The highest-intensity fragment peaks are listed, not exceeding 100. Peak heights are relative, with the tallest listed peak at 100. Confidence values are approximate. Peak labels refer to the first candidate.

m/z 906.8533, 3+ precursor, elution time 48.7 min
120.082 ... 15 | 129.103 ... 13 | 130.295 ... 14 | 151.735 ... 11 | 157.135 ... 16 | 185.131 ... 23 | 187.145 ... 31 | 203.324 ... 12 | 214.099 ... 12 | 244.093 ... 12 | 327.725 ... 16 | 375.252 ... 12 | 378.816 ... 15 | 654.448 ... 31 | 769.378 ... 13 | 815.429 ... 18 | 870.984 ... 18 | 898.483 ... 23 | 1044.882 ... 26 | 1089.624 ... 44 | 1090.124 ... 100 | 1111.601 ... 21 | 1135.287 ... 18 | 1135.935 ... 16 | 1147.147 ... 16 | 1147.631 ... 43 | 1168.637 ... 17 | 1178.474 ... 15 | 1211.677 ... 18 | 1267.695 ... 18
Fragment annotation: {"imm(F)": 120.082, "a2+": 157.135, "b2+": 185.131, "y5++": 327.725, "y5+": 654.448, "y15++": 870.984, "y19++": 1089.624, "y19++ 13C": 1090.124, "y20++": 1147.147, "y22++": 1267.695}
Candidate: ALLQDPNILLLDEPFSGLDPLIRR (confidence 0.60)

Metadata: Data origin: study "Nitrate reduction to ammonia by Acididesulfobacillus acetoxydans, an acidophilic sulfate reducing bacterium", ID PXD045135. Species sampled: Acididesulfobacillus acetoxydans. Sample details: strain: DSM 29876; material: cells; medium: anoxic basal medium with glycerol and yeast extract; time: mid-exponential phase; treatment: nitrate as electron acceptor (20 mM nitrate). The protein sample was treated with trypsin for digestion. The measurements used Orbitrap Exploris 480 as the mass spectrometer and HCD for fragmentation.